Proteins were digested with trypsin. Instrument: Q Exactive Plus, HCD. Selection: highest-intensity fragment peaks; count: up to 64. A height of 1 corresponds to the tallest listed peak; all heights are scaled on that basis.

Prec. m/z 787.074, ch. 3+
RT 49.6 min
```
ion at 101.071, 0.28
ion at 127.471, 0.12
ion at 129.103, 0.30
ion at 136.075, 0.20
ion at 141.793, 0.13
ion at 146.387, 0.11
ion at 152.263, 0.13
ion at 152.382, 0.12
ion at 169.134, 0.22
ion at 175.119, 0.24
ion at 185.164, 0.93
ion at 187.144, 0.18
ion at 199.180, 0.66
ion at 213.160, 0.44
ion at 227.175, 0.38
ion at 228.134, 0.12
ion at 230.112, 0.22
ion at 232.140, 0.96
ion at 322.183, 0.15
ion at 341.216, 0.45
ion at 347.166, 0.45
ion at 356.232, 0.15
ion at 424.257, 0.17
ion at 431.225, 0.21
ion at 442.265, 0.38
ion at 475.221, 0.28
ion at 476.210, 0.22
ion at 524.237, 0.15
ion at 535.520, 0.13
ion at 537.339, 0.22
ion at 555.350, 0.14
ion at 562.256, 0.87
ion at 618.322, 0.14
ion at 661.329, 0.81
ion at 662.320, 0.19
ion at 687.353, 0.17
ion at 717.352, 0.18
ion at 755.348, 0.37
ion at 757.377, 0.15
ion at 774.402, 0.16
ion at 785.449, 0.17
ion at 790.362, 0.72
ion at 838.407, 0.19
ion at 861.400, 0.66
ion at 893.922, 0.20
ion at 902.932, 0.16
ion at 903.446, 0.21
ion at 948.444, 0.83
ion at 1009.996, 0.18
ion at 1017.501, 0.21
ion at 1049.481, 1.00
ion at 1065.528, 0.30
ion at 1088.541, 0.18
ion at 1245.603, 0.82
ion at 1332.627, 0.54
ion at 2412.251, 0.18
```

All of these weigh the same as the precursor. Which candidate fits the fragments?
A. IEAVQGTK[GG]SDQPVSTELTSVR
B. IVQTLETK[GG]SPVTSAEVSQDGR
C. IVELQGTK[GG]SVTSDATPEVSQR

B, sequence IVQTLETK[GG]SPVTSAEVSQDGR. Counting the matched b and y ions gives 1 for A, 20 for B and 3 for C.

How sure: almost certain
Peak annotations: 101.071 Q immonium, 175.119 y1, 185.164 a2, 213.160 b2, 228.134 internal-VQ, 230.112 internal-QT, 232.140 y2, 341.216 b3, 347.166 y3, 424.257 b4-18, 431.225 internal-TK[GG]S, 442.265 b4, 475.221 y4, 537.339 b5-18, 555.350 b5, 562.256 y5, 661.329 y6, 785.449 b7, 790.362 y7, 838.407 y15^2, 861.400 y8, 893.922 y16-18^2, 902.932 y16^2, 948.444 y9, 1009.996 y18^2, 1049.481 y10, 1065.528 y19-17^2, 1245.603 y12, 1332.627 y13